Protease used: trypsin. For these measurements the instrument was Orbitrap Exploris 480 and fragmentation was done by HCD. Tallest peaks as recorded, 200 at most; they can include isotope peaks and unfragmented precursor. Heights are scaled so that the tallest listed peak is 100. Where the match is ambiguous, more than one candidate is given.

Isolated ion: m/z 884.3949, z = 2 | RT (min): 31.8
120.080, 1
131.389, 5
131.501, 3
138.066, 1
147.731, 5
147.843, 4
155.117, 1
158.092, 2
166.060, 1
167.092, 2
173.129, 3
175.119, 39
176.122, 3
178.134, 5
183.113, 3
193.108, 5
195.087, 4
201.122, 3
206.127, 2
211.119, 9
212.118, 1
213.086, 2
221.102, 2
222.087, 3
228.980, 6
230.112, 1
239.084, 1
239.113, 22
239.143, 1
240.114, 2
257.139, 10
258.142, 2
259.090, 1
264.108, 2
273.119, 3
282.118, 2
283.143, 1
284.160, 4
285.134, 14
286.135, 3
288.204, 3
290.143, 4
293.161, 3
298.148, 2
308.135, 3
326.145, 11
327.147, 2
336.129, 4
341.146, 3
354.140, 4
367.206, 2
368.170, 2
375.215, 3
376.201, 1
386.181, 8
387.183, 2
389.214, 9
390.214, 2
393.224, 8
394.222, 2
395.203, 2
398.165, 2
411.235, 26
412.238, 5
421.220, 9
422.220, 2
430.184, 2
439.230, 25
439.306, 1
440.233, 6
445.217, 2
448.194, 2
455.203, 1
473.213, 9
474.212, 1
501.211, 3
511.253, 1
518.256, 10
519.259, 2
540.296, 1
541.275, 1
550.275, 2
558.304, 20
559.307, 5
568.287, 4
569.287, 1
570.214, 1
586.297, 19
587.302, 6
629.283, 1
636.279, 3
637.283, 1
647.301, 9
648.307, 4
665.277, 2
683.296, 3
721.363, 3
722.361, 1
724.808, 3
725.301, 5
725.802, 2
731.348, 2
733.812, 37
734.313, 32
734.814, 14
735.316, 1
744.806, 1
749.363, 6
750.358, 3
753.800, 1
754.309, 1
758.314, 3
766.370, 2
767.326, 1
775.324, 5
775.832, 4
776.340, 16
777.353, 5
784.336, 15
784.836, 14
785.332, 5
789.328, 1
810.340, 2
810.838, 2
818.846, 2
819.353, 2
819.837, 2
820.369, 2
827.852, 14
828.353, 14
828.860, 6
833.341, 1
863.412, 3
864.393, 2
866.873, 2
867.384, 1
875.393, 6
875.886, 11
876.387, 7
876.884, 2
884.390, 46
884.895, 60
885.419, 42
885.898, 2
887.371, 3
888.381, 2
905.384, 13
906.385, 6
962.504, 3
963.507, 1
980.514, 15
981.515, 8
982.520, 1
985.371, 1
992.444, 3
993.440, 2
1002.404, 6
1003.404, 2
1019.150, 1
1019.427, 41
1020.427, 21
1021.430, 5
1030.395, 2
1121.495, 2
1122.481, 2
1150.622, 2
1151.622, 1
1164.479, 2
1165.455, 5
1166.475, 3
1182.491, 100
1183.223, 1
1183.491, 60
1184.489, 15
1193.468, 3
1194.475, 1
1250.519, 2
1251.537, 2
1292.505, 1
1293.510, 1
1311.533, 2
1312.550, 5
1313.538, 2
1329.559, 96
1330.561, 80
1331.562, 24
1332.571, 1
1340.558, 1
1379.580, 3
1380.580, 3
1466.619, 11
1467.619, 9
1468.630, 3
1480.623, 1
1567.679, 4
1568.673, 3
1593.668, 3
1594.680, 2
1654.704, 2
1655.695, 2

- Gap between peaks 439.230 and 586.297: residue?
  The two peaks differ by 147.067; this matches phenylalanine (F), residue mass 147.068.

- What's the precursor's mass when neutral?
  1766.775 Da. Working: subtract the proton mass 1.00728 from the m/z, then multiply by 2.

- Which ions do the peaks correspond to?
  Imm-F: 120.080
y1-NH3: 158.092
a2: 173.129
y1: 175.119
y1 M+1: 176.122
b2-H2O: 183.113
b2: 201.122
TH-CO internal: 211.119
TH-H2O internal: 221.102
TH internal: 239.113
TH internal M+1: 240.114
HF-CO internal: 257.139
HF-CO internal M+1: 258.142
EE internal: 259.090
y2-NH3: 273.119
b3-H2O: 284.160
HF internal: 285.134
HF internal M+1: 286.135
y2: 290.143
STH-H2O internal: 308.135
STH internal: 326.145
STH internal M+1: 327.147
THF-H2O internal: 368.170
THF internal: 386.181
THF internal M+1: 387.183
y3: 389.214
y3 M+1: 390.214
a4: 411.235
a4 M+1: 412.238
b4-H2O: 421.220
b4-H2O M+1: 422.220
b4: 439.230
b4 M+1: 440.233
STHF internal: 473.213
STHF internal M+1: 474.212
y8-H2O 2+: 501.211
y4: 518.256
y4 M+1: 519.259
a5: 558.304
a5 M+1: 559.307
b5-H2O: 568.287
b5-H2O M+1: 569.287
b5: 586.297
b5 M+1: 587.302
y5-H2O: 629.283
y5: 647.301
y5 M+1: 648.307
y10 2+: 665.277
a6: 721.363
a6 M+1: 722.361
y11-H2O 2+: 724.808
y11-NH3 2+: 725.301
y11-NH3 2+ M+1: 725.802
b6-H2O: 731.348
y11 2+: 733.812
y11 2+ M+1: 734.313
y11 2+ M+2: 734.814
y11 2+ M+3: 735.316
b6: 749.363
y12-H2O 2+: 775.324
y12-H2O 2+ M+1: 775.832
y6: 776.340
y12 2+: 784.336
y12 2+ M+1: 784.836
y12 2+ M+2: 785.332
y13-H2O 2+: 818.846
y13-H2O 2+ M+1: 819.353
y13 2+: 827.852
y13 2+ M+1: 828.353
y13 2+ M+2: 828.860
b7: 863.412
parent-H2O 2+: 875.393
parent-NH3 2+: 875.886
parent-NH3 2+ M+1: 876.387
parent-NH3 2+ M+2: 876.884
parent 2+: 884.390
parent 2+ M+1: 884.895
y7-H2O: 887.371
y7-H2O M+1: 888.381
y7: 905.384
y7 M+1: 906.385
b8: 992.444
b8 M+1: 993.440
y8-NH3: 1002.404
y8-NH3 M+1: 1003.404
y8: 1019.427
y8 M+1: 1020.427
y8 M+2: 1021.430
b9: 1121.495
y9-H2O: 1164.479
y9-NH3: 1165.455
y9: 1182.491
y9 M+1: 1183.491
y9 M+2: 1184.489
y10: 1329.559
y10 M+1: 1330.561
y10 M+2: 1331.562
y10 M+3: 1332.571
b11: 1379.580
b11 M+1: 1380.580
y11: 1466.619
y11 M+1: 1467.619
y11 M+2: 1468.630
y12: 1567.679
y12 M+1: 1568.673
b13: 1593.668
b13 M+1: 1594.680
y13: 1654.704
y13 M+1: 1655.695

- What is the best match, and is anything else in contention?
  ISTHFYNEEEEVDR [very strong]